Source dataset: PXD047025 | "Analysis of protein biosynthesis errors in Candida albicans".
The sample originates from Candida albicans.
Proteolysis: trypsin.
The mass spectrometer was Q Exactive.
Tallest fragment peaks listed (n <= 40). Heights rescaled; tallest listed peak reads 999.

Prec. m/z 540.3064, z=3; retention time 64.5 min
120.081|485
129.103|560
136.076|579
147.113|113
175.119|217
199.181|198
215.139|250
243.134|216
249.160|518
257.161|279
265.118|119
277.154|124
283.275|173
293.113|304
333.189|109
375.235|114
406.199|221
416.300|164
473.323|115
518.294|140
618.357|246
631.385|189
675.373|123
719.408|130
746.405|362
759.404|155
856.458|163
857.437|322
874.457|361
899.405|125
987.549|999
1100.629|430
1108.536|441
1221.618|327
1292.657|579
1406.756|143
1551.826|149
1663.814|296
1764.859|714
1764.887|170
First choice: IYEIILQDIKDAGK
Confidence: near certain
Runners-up: -
Modifications: none; Formula: C74H123N17O23; Error: -0.2 ppm; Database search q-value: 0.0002; Protein: Ubiquitin-like domain-containing protein (CAALFM_C501890WA, A0A1D8PNB1); Location: 199-212; Species: Candida albicans; Observed mass: 1617.897 Da
Explained peaks: y9 987.549; Imm-Y 136.076; y1-H2O 129.103; a2 249.160; y10 1100.629; y7 746.405; y8 874.457; y8-NH3 857.437; y3-H2O 257.161; b3 406.199; y6 631.385; y8-H2O 856.458; y5 518.294; b2 277.154; y1 147.113